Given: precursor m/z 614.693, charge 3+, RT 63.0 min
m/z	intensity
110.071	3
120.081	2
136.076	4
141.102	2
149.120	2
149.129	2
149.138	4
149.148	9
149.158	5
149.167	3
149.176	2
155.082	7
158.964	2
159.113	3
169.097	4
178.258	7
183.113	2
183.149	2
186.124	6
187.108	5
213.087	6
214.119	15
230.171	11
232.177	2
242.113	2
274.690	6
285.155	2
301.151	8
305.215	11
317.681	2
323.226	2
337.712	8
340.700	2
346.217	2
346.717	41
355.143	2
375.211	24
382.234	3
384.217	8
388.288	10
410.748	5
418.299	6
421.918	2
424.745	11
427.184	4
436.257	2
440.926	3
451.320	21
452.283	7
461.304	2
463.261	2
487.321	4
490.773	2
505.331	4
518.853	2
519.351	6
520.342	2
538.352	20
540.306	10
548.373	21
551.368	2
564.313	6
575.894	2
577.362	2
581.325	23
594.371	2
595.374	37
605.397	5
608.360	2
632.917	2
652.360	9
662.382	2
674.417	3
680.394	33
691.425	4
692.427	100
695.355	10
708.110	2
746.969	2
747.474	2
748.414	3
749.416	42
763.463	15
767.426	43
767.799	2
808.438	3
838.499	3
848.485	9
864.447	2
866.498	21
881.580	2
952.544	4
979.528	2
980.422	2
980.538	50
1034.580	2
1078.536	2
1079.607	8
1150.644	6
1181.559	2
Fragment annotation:
| m/z | ion |
|---|---|
| 451.32 | y1 |
| 538.35 | y2 |
| 595.37 | y3 |
| 692.43 | y4 |
| 346.72 | y4(2+) |
| 763.46 | y5 |
| 382.23 | y5(2+) |
| 452.28 | b1 |
| 581.33 | b2 |
| 680.39 | b3 |
| 767.43 | b4 |
| 866.50 | b5 |
| 980.54 | b6 |
| 1079.61 | b7 |
| 1150.64 | b8 |
| 520.34 | y2-18 |
| 577.36 | y3-18 |
| 674.42 | y4-18 |
| 337.71 | y4-18(2+) |
| 662.38 | b3-18 |
| 749.42 | b4-18 |
| 848.49 | b5-18 |
| 838.50 | a5 |
| 952.54 | a6 |
| 141.10 | int. AP-28 |
| 155.08 | int. PG |
| 159.11 | int. VS-28 |
| 169.10 | int. AP |
| 186.12 | int. VN-28 |
| 187.11 | int. VS |
| 214.12 | int. VN |
| 242.11 | int. PGS |
| 285.16 | int. NVA |
| 301.15 | int. SVN |
| 120.08 | F immonium |
| 305.22 | cleaved tag |
Peptide matches:
* [TMTpro]-FEVSVNVAPGSK[TMTpro], 99%
Mods: a TMTpro tag on the N-terminus and a TMTpro tag on K12 | Chemical formula: C71[13C]14H138N16[15N]4O24 | Share of listed intensity explained: 67% | Backbone bonds with an ion: 11 of 11 | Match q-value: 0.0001 | Protein's organism: Mus musculus

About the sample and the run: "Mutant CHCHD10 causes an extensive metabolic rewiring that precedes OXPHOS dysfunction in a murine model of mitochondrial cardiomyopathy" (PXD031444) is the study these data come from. Species of origin: Mus musculus. The sample: material: heart. Proteins were digested with trypsin. How were the spectra acquired? On Orbitrap Fusion Lumos, using HCD.